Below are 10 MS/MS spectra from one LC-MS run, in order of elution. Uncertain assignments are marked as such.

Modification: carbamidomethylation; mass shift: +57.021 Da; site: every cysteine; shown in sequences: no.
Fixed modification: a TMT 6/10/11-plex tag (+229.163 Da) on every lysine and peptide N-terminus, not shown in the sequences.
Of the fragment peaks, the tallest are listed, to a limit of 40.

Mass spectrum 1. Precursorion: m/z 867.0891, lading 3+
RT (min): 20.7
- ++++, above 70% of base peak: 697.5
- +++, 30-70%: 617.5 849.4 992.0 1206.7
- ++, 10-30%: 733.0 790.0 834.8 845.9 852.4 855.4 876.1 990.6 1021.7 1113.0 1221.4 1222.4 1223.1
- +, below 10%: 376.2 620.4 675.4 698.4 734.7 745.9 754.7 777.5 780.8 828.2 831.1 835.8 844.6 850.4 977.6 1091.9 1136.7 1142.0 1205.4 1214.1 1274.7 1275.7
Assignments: 617.5 is y3, 1021.7 is y7, 1136.7 is y8, 697.5 is y10 2+, 876.1 is y14 2+, 990.6 is y17 2+, 1142.0 is y20 2+, 620.4 is b4, 849.4 is b7, 977.6 is b9, 1206.7 is b11, 790.0 is b14 2+, 992.0 is b18 2+, 1113.0 is b20 2+, 850.4 is b7 iso1
Proposed peptide: SSSEGGDAGNDTRN[Deamidated]TTSDLQK
Posterior probability: 98%
Next best: n/a
Modifications: deamidation on N14
Share of listed intensity explained: 66%
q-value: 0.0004
Precursor neutral mass: 2598.245 Da

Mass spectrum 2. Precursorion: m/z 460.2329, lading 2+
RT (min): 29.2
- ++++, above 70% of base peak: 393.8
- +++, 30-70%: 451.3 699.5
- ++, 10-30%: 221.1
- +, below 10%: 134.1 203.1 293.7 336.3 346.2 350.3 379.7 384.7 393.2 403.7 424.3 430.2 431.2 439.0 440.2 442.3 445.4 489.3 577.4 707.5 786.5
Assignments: 134.1 is y1, 221.1 is y2, 489.3 is b3, 699.5 is b5, 786.5 is b6, 451.3 is precursor-H2O 2+
Proposed peptide: DSGPLSD
Posterior probability: 95%
Next best: n/a
Modifications: only the fixed ones
Share of listed intensity explained: 51%
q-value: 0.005
Precursor neutral mass: 918.451 Da

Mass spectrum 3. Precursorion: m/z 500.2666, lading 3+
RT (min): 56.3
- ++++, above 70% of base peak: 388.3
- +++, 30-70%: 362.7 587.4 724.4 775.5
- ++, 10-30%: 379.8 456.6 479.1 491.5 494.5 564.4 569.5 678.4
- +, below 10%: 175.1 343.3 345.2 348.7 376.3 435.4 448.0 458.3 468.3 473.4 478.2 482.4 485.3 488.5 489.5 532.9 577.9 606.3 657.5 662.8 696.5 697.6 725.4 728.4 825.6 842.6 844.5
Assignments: 175.1 is y1, 435.4 is y3, 564.4 is y4, 678.4 is y5, 775.5 is y6, 388.3 is y6 2+, 456.6 is y7 2+, 577.9 is y9 2+, 345.2 is b1, 458.3 is b2, 587.4 is b3, 724.4 is b4, 362.7 is b4 2+, 468.3 is b6 2+, 532.9 is b7 2+, 606.3 is b8 2+, 662.8 is b9 2+, 696.5 is a4, 494.5 is precursor-H2O 3+, 725.4 is b4 iso1
Proposed peptide: DLQ[Deamidated]HPNEFIR
Posterior probability: 99%
Next best: n/a
Modifications: deamidation on Q3
Share of listed intensity explained: 72%
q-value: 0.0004
Precursor neutral mass: 1497.778 Da

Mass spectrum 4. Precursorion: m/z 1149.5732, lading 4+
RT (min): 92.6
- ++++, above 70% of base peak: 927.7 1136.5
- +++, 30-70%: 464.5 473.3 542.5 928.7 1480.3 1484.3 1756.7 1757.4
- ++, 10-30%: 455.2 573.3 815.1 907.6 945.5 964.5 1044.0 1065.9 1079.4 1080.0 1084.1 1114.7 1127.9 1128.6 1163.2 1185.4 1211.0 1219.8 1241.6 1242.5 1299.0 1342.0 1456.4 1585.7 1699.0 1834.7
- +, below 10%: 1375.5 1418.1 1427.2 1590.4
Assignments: 473.3 is y2, 927.7 is y4, 464.5 is y4 2+, 542.5 is y6 2+, 815.1 is y11 2+, 1219.8 is y19 2+, 1299.0 is y21 2+, 573.3 is b3, 945.5 is b6, 907.6 is b13 2+, 964.5 is b14 2+, 1044.0 is b16 2+, 1079.4 is b17 2+, 1136.5 is b18 2+, 1699.0 is b29 2+, 1756.7 is b30 2+, 1834.7 is b32 2+, 1065.9 is y16 2+ or y6-H2O, 928.7 is y4 iso1
Proposed peptide: DLDENEVERPEEENASANPPSGIEDETAEN[Deamidated]GVPKPK at M+1
Posterior probability: 70%
Next best: DLDENEVERPEEEN[Deamidated]ASANPPSGIEDETAENGVPKPK at M+1 (prob. 5%); DLDENEVERPEEENASAN[Deamidated]PPSGIEDETAENGVPKPK at M+1 (prob. 5%); none of these (prob. 20%)
Precursor neutral mass: 4594.264 Da (M+1 peak)

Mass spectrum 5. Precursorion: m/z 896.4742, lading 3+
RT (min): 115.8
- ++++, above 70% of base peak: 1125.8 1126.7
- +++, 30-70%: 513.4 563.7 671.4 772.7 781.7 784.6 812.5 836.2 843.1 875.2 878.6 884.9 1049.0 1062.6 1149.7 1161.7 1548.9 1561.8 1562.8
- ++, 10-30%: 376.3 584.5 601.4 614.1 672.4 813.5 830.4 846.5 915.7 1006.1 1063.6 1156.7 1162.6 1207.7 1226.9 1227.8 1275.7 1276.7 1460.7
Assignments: 376.3 is y1, 513.4 is y2, 584.5 is y3, 671.4 is y4, 784.6 is y5, 915.7 is y6, 1125.8 is y8, 563.7 is y8 2+, 1226.9 is y9, 614.1 is y9 2+, 601.4 is b4, 846.5 is b6, 1062.6 is b8, 1161.7 is b9, 1275.7 is b10, 1460.7 is b12, 1561.8 is b13, 781.7 is b13 2+, 830.4 is b14 2+, 772.7 is b13-H2O 2+, 672.4 is y4 iso1, 1063.6 is b8 iso1, 1126.7 is y8 iso1, 1162.6 is b9 iso1, 1227.8 is y9 iso1, 1562.8 is b13 iso1
Proposed peptide: GQSVNMTDVNGQTPLMLSAHK at M+1
Posterior probability: 85%
Next best: GQSVNMTDVN[Deamidated]GQTPLMLSAHK (prob. 10%)
Modifications: only the fixed ones
Share of listed intensity explained: 66%
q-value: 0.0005
Precursor neutral mass: 2686.401 Da (M+1 peak)

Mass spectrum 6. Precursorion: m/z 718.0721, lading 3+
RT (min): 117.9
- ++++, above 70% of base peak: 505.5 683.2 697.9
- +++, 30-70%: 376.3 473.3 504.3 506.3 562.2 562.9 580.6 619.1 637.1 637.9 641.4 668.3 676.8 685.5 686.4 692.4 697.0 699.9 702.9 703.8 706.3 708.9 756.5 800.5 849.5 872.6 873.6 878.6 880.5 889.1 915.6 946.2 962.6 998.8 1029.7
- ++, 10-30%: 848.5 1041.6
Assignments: 376.3 is y1, 504.3 is y2, 641.4 is y3, 756.5 is y4, 998.8 is y6, 685.5 is b4, 800.5 is b5, 1041.6 is b7, 889.1 is b13 2+
Proposed peptide: IDQVN[Deamidated]QLLELDHQK
Posterior probability: 80%
Next best: IDQ[Deamidated]VNQLLELDHQK (prob. 10%)
Precursor neutral mass: 2151.194 Da

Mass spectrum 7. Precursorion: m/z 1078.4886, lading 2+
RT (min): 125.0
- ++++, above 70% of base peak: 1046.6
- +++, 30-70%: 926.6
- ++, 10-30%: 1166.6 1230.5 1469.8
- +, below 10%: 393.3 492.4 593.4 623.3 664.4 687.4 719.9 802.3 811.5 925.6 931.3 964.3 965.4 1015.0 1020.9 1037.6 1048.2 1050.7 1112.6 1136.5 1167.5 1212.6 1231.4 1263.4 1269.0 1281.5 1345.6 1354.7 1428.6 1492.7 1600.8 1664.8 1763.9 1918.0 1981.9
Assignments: 687.4 is y5, 802.3 is y6, 931.3 is y7, 1230.5 is y10, 1345.6 is y11, 1492.7 is y12, 1664.8 is y14, 393.3 is b1, 492.4 is b2, 593.4 is b3, 664.4 is b4, 811.5 is b5, 926.6 is b6, 1112.6 is b8, 1354.7 is b10, 1469.8 is b11, 1981.9 is b15, 1212.6 is y10-H2O, 965.4 is b7-H2O, 1231.4 is y10 iso1
Proposed peptide: YVTAFN[Deamidated]GELEDYM[Oxidation]SDR
Posterior probability: 99%
Next best: n/a
Modifications: deamidation on N6 and oxidation on M13
Share of listed intensity explained: 47%
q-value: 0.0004
Precursor neutral mass: 2154.963 Da

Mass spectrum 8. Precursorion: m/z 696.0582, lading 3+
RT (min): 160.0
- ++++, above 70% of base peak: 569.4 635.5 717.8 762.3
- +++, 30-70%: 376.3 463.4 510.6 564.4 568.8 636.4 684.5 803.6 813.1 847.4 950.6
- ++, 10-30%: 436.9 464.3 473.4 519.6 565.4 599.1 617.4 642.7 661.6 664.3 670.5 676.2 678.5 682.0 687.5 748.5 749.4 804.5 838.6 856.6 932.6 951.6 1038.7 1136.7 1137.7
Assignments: 376.3 is y1, 463.4 is y2, 564.4 is y3, 635.5 is y4, 748.5 is y5, 950.6 is y7, 599.1 is y9 2+, 642.7 is y10 2+, 519.6 is b7 2+, 1136.7 is b8, 568.8 is b8 2+, 762.3 is b12 2+, 932.6 is y7-H2O, 510.6 is b7-H2O 2+, 617.4 is y4-H2O or b9-H2O 2+, 803.6 is b13-H2O 2+ or b5, 464.3 is y2 iso1, 565.4 is y3 iso1, 636.4 is y4 iso1, 951.6 is y7 iso1
Proposed peptide: GFQQISFVN[Deamidated]SIATSK
Posterior probability: 85%
Next best: GFQQ[Deamidated]ISFVNSIATSK (prob. 10%)
Modifications: deamidation on N9
Share of listed intensity explained: 54%
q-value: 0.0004
Precursor neutral mass: 2085.153 Da

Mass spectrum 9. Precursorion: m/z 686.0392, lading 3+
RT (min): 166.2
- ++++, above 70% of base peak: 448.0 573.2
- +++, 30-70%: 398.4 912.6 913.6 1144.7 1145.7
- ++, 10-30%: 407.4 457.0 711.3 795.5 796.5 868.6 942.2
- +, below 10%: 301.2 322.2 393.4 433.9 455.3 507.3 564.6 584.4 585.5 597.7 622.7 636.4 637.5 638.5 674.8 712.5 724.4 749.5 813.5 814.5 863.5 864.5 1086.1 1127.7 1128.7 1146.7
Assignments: 322.2 is y2, 393.4 is y3, 507.3 is y4, 636.4 is y5, 749.5 is y6, 863.5 is y7, 1144.7 is y10, 573.2 is y10 2+, 301.2 is b1, 398.4 is b2, 455.3 is b3, 584.4 is b4, 813.5 is b6, 407.4 is b6 2+, 912.6 is b7, 457.0 is b7 2+, 711.3 is b12 2+, 1127.7 is y10-NH3, 795.5 is b6-H2O, 585.5 is b4 iso1, 814.5 is b6 iso1, 913.6 is b7 iso1
Proposed peptide: APGEQTVPALNLQ[Deamidated]NAFR
Posterior probability: 75%
Next best: APGEQTVPALNLQN[Deamidated]AFR (prob. 15%); APGEQTVPALN[Deamidated]LQNAFR (prob. 5%)
Precursor neutral mass: 2055.096 Da

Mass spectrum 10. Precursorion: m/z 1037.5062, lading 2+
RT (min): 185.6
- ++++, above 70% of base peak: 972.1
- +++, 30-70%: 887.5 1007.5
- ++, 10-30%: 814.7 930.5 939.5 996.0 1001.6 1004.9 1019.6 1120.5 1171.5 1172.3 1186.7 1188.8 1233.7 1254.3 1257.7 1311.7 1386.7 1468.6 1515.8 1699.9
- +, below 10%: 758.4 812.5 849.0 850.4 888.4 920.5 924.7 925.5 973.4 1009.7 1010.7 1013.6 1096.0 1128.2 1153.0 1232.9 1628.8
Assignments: 812.5 is b6, 1186.7 is b10, 1257.7 is b11, 1386.7 is b12, 1515.8 is b13, 1628.8 is b14, 1699.9 is b15
Proposed peptide: ITVN[Ammonia-loss]GDSSAEAEELANEI
Posterior probability: 35%
Next best: none of these (prob. 65%)
Precursor neutral mass: 2072.998 Da

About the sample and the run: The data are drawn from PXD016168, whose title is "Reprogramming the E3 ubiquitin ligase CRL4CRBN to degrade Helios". The sample was obtained from Homo sapiens. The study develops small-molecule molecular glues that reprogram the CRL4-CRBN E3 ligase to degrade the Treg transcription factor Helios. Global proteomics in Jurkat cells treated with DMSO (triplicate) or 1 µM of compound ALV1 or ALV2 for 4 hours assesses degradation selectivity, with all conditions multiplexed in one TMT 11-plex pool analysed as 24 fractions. The sample: run type: fraction series; strain: Jurkat; material: cells; health: T-cell acute lymphoblastic leukemia cell line; time: 4 hours; tmt channels: vehicle (DMSO) x3, ALV1 1 µM, ALV2 1 µM; fraction: 21. Digestion enzyme: trypsin. Mass spectrometer: Orbitrap Fusion Lumos. Fragmentation method: CID. MS2 resolution: low (0.5 m/z tolerance).